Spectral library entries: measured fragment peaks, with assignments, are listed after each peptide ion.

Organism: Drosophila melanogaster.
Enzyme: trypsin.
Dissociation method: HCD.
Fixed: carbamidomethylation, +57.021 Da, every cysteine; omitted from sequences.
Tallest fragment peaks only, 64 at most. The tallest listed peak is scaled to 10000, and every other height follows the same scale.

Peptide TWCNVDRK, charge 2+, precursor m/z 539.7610
* {"mz": 101.072, "i": 269}
* {"mz": 110.072, "i": 2272}
* {"mz": 116.071, "i": 192}
* {"mz": 120.066, "i": 573}
* {"mz": 129.066, "i": 2075}
* {"mz": 129.103, "i": 1843} = y1-H2O
* {"mz": 130.066, "i": 585}
* {"mz": 130.087, "i": 302} = y1-NH3
* {"mz": 132.081, "i": 1580}
* {"mz": 133.044, "i": 1079} = Imm-C(cam)
* {"mz": 136.076, "i": 874}
* {"mz": 138.067, "i": 368}
* {"mz": 143.082, "i": 246}
* {"mz": 143.118, "i": 231}
* {"mz": 147.077, "i": 199}
* {"mz": 147.113, "i": 601} = y1
* {"mz": 159.092, "i": 1000} = Imm-W
* {"mz": 171.113, "i": 224}
* {"mz": 172.108, "i": 251}
* {"mz": 175.120, "i": 1390}
* {"mz": 178.134, "i": 310}
* {"mz": 181.098, "i": 239}
* {"mz": 182.082, "i": 440}
* {"mz": 187.087, "i": 1627}
* {"mz": 195.088, "i": 1104}
* {"mz": 209.843, "i": 2766}
* {"mz": 210.080, "i": 255}
* {"mz": 223.156, "i": 4453}
* {"mz": 251.151, "i": 2522}
* {"mz": 260.140, "i": 6035} = a2
* {"mz": 270.124, "i": 346} = b2-H2O
* {"mz": 275.082, "i": 316}
* {"mz": 288.135, "i": 2729} = b2
* {"mz": 290.163, "i": 462}
* {"mz": 303.215, "i": 1836} = y2
* {"mz": 303.394, "i": 679}
* {"mz": 308.173, "i": 1486}
* {"mz": 315.202, "i": 215}
* {"mz": 326.171, "i": 197}
* {"mz": 393.260, "i": 310}
* {"mz": 396.196, "i": 435} = y6++
* {"mz": 418.242, "i": 581} = y3
* {"mz": 421.257, "i": 934}
* {"mz": 473.284, "i": 259}
* {"mz": 480.723, "i": 271} = y7-NH3++
* {"mz": 489.235, "i": 455} = y7++
* {"mz": 503.259, "i": 464}
* {"mz": 517.311, "i": 692} = y4
* {"mz": 522.305, "i": 267}
* {"mz": 586.369, "i": 1140}
* {"mz": 607.357, "i": 195}
* {"mz": 614.326, "i": 466} = y5-NH3
* {"mz": 631.355, "i": 2637} = y5
* {"mz": 645.279, "i": 283}
* {"mz": 647.336, "i": 387}
* {"mz": 663.291, "i": 1371}
* {"mz": 701.397, "i": 1613}
* {"mz": 773.374, "i": 348} = y6-H2O
* {"mz": 774.360, "i": 1342} = y6-NH3
* {"mz": 791.387, "i": 10000} = y6
* {"mz": 829.402, "i": 201}
* {"mz": 829.492, "i": 6377}
* {"mz": 942.576, "i": 1342}
* {"mz": 977.466, "i": 286} = y7
Assignment confidence: firm

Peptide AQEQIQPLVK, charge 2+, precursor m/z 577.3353
* {"mz": 101.072, "i": 619} = Imm-Q
* {"mz": 102.056, "i": 453} = Imm-E
* {"mz": 110.072, "i": 661}
* {"mz": 120.081, "i": 555}
* {"mz": 129.103, "i": 2610} = y1-H2O
* {"mz": 130.087, "i": 1306} = y1-NH3
* {"mz": 136.076, "i": 710}
* {"mz": 144.081, "i": 491}
* {"mz": 145.098, "i": 388}
* {"mz": 147.077, "i": 604}
* {"mz": 147.113, "i": 2332} = y1
* {"mz": 155.082, "i": 641}
* {"mz": 166.051, "i": 1143}
* {"mz": 172.108, "i": 523} = a2
* {"mz": 173.093, "i": 636}
* {"mz": 175.119, "i": 476}
* {"mz": 183.077, "i": 4097} = b2-NH3
* {"mz": 183.150, "i": 572} = int PL-CO
* {"mz": 197.093, "i": 812}
* {"mz": 200.104, "i": 6318} = b2
* {"mz": 211.145, "i": 896} = int PL
* {"mz": 212.104, "i": 470}
* {"mz": 215.104, "i": 563}
* {"mz": 228.135, "i": 443}
* {"mz": 235.120, "i": 1098}
* {"mz": 240.099, "i": 1113} = int QE-H2O
* {"mz": 240.135, "i": 434}
* {"mz": 241.083, "i": 671}
* {"mz": 242.151, "i": 894} = int QI
* {"mz": 244.167, "i": 468}
* {"mz": 246.182, "i": 1719} = y2
* {"mz": 258.110, "i": 1300} = int QE
* {"mz": 268.130, "i": 1216}
* {"mz": 286.141, "i": 1013}
* {"mz": 303.387, "i": 594}
* {"mz": 303.409, "i": 751}
* {"mz": 310.213, "i": 1030} = int PLV
* {"mz": 312.120, "i": 394} = b3-NH3
* {"mz": 325.188, "i": 445}
* {"mz": 329.147, "i": 1058} = b3
* {"mz": 339.204, "i": 417} = int IQP
* {"mz": 347.172, "i": 418}
* {"mz": 353.183, "i": 1106}
* {"mz": 369.141, "i": 1014}
* {"mz": 370.210, "i": 479} = int QIQ
* {"mz": 456.320, "i": 10000} = y4
* {"mz": 482.225, "i": 656}
* {"mz": 499.251, "i": 440} = int QEQI
* {"mz": 551.356, "i": 389}
* {"mz": 566.368, "i": 1359}
* {"mz": 567.352, "i": 2207} = y5-NH3
* {"mz": 570.289, "i": 463} = b5
* {"mz": 584.378, "i": 1249} = y5
* {"mz": 649.370, "i": 953}
* {"mz": 652.375, "i": 524}
* {"mz": 697.464, "i": 2717} = y6
* {"mz": 746.423, "i": 591}
* {"mz": 808.504, "i": 966} = y7-NH3
* {"mz": 825.522, "i": 2129} = y7
* {"mz": 936.552, "i": 877} = y8-H2O
* {"mz": 954.566, "i": 6245} = y8
* {"mz": 985.578, "i": 486}
* {"mz": 1065.601, "i": 923} = y9-NH3
* {"mz": 1075.529, "i": 448}
Assignment confidence: firm

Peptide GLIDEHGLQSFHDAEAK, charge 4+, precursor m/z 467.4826
* {"mz": 101.072, "i": 453} = Imm-Q
* {"mz": 104.054, "i": 968}
* {"mz": 110.072, "i": 3635} = Imm-H
* {"mz": 120.081, "i": 1921} = Imm-F
* {"mz": 129.103, "i": 3521} = y1-H2O
* {"mz": 130.087, "i": 1809} = y1-NH3
* {"mz": 136.076, "i": 570}
* {"mz": 142.069, "i": 359}
* {"mz": 143.119, "i": 10000} = a2
* {"mz": 147.113, "i": 2123} = y1
* {"mz": 171.113, "i": 1581} = b2
* {"mz": 187.091, "i": 1021}
* {"mz": 196.145, "i": 777}
* {"mz": 199.181, "i": 1065}
* {"mz": 200.140, "i": 427} = y2-H2O
* {"mz": 201.124, "i": 729} = y2-NH3
* {"mz": 209.209, "i": 425}
* {"mz": 209.221, "i": 2371}
* {"mz": 213.088, "i": 555}
* {"mz": 218.151, "i": 2810} = y2
* {"mz": 224.140, "i": 749}
* {"mz": 229.119, "i": 847} = int ID
* {"mz": 235.094, "i": 819}
* {"mz": 242.150, "i": 362} = int LQ
* {"mz": 249.100, "i": 499} = int EH-H2O
* {"mz": 251.151, "i": 576}
* {"mz": 253.094, "i": 365} = int HD
* {"mz": 267.109, "i": 462} = int EH
* {"mz": 294.182, "i": 979}
* {"mz": 303.409, "i": 451}
* {"mz": 323.208, "i": 420}
* {"mz": 324.130, "i": 344} = int EHG
* {"mz": 335.663, "i": 718} = y6++
* {"mz": 351.203, "i": 365}
* {"mz": 382.136, "i": 490} = int DEH
* {"mz": 394.247, "i": 406}
* {"mz": 418.231, "i": 676} = y4
* {"mz": 439.157, "i": 367} = int DEHG
* {"mz": 446.252, "i": 1255}
* {"mz": 447.219, "i": 353} = y12+++
* {"mz": 495.223, "i": 406} = int IDEH
* {"mz": 506.263, "i": 721}
* {"mz": 509.273, "i": 1860}
* {"mz": 533.258, "i": 1137} = y5
* {"mz": 552.244, "i": 623}
* {"mz": 566.605, "i": 337}
* {"mz": 601.796, "i": 611} = y11++
* {"mz": 612.317, "i": 513}
* {"mz": 640.291, "i": 487}
* {"mz": 652.313, "i": 366} = y6-H2O
* {"mz": 665.326, "i": 381} = b6
* {"mz": 669.327, "i": 393}
* {"mz": 670.323, "i": 2859} = y6
* {"mz": 679.416, "i": 563}
* {"mz": 680.303, "i": 353}
* {"mz": 683.786, "i": 405}
* {"mz": 740.330, "i": 503}
* {"mz": 792.359, "i": 562} = y14++
* {"mz": 794.441, "i": 333}
* {"mz": 801.369, "i": 390}
* {"mz": 817.387, "i": 361} = y7
* {"mz": 904.419, "i": 874} = y8
* {"mz": 985.438, "i": 372}
* {"mz": 1202.585, "i": 407} = y11
Assignment confidence: firm

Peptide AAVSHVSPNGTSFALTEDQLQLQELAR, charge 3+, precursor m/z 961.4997
* {"mz": 101.072, "i": 613} = Imm-Q
* {"mz": 110.072, "i": 795} = Imm-H
* {"mz": 120.082, "i": 5620} = Imm-F
* {"mz": 175.120, "i": 3594} = y1
* {"mz": 197.129, "i": 875}
* {"mz": 207.114, "i": 604} = int SF-CO
* {"mz": 209.284, "i": 4175}
* {"mz": 231.098, "i": 1379} = int TE
* {"mz": 235.109, "i": 645} = int SF
* {"mz": 242.151, "i": 1166} = b3
* {"mz": 244.094, "i": 1000} = int DQ
* {"mz": 246.157, "i": 4561} = y2
* {"mz": 303.402, "i": 1185}
* {"mz": 306.145, "i": 639} = int SFA
* {"mz": 346.126, "i": 715} = int TED
* {"mz": 355.126, "i": 608} = int EDQ-H2O
* {"mz": 359.241, "i": 3438} = y3
* {"mz": 373.137, "i": 734} = int EDQ
* {"mz": 466.243, "i": 1440} = b5
* {"mz": 474.186, "i": 842} = int TEDQ
* {"mz": 488.285, "i": 5430} = y4
* {"mz": 536.764, "i": 1971}
* {"mz": 537.316, "i": 773} = a6
* {"mz": 541.312, "i": 982} = y9-NH3++
* {"mz": 545.769, "i": 2220} = b12-H2O++
* {"mz": 565.312, "i": 3491} = b6
* {"mz": 587.270, "i": 1063}
* {"mz": 599.318, "i": 745} = y5-NH3
* {"mz": 616.344, "i": 5986} = y5
* {"mz": 619.304, "i": 1519} = b13-H2O++
* {"mz": 624.341, "i": 1213}
* {"mz": 628.311, "i": 983} = b13++
* {"mz": 634.335, "i": 1049} = b7-H2O
* {"mz": 652.345, "i": 4905} = b7
* {"mz": 654.823, "i": 963} = b14-H2O++
* {"mz": 663.828, "i": 1655} = b14++
* {"mz": 688.861, "i": 1398}
* {"mz": 729.429, "i": 7876} = y6
* {"mz": 770.897, "i": 669} = b16++
* {"mz": 839.479, "i": 689} = y7-H2O
* {"mz": 840.464, "i": 1505} = y7-NH3
* {"mz": 857.489, "i": 10000} = y7
* {"mz": 863.442, "i": 1377} = b9
* {"mz": 920.461, "i": 952} = b10
* {"mz": 955.526, "i": 1482}
* {"mz": 970.573, "i": 5435} = y8
* {"mz": 1003.500, "i": 924} = b11-H2O
* {"mz": 1021.512, "i": 1512} = b11
* {"mz": 1081.608, "i": 1279} = y9-NH3
* {"mz": 1090.532, "i": 2996} = b12-H2O
* {"mz": 1098.632, "i": 2937} = y9
* {"mz": 1108.543, "i": 1626} = b12
* {"mz": 1196.634, "i": 630} = y10-NH3
* {"mz": 1213.660, "i": 5645} = y10
* {"mz": 1238.601, "i": 756}
* {"mz": 1255.611, "i": 1300} = b13
* {"mz": 1325.683, "i": 629} = y11-NH3
* {"mz": 1326.651, "i": 3513} = b14
* {"mz": 1342.702, "i": 3608} = y11
* {"mz": 1426.729, "i": 667} = y12-NH3
* {"mz": 1439.735, "i": 1976} = b15
* {"mz": 1443.752, "i": 4265} = y12
* {"mz": 1507.815, "i": 1011}
* {"mz": 1556.836, "i": 1111} = y13
Assignment confidence: firm

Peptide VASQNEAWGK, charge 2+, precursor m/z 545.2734
* {"mz": 101.072, "i": 1766} = Imm-Q
* {"mz": 101.885, "i": 1006}
* {"mz": 110.072, "i": 3909}
* {"mz": 120.081, "i": 1482}
* {"mz": 121.814, "i": 1237}
* {"mz": 129.103, "i": 10000} = y1-H2O
* {"mz": 130.087, "i": 1808} = y1-NH3
* {"mz": 136.076, "i": 2482}
* {"mz": 143.119, "i": 6108} = a2
* {"mz": 143.497, "i": 1015}
* {"mz": 147.113, "i": 3228} = y1
* {"mz": 169.098, "i": 1072}
* {"mz": 171.114, "i": 5625} = b2
* {"mz": 173.057, "i": 2462}
* {"mz": 175.120, "i": 3440}
* {"mz": 185.130, "i": 1058}
* {"mz": 186.125, "i": 1235} = y2-H2O
* {"mz": 187.109, "i": 1203} = y2-NH3
* {"mz": 204.135, "i": 2522} = y2
* {"mz": 210.026, "i": 1943}
* {"mz": 216.099, "i": 1278}
* {"mz": 244.094, "i": 2544}
* {"mz": 244.166, "i": 1785}
* {"mz": 249.099, "i": 1940}
* {"mz": 286.122, "i": 1426}
* {"mz": 303.394, "i": 9829}
* {"mz": 303.415, "i": 1543}
* {"mz": 312.401, "i": 1043}
* {"mz": 315.205, "i": 1251}
* {"mz": 357.180, "i": 1066}
* {"mz": 390.216, "i": 2598} = y3
* {"mz": 461.253, "i": 2155} = y4
* {"mz": 676.370, "i": 3179}
* {"mz": 704.341, "i": 3418} = y6
* {"mz": 735.321, "i": 3230}
* {"mz": 774.383, "i": 2413}
* {"mz": 804.463, "i": 1164}
* {"mz": 842.391, "i": 1311}
* {"mz": 919.429, "i": 5977} = y8
* {"mz": 990.464, "i": 2109} = y9
Assignment confidence: firm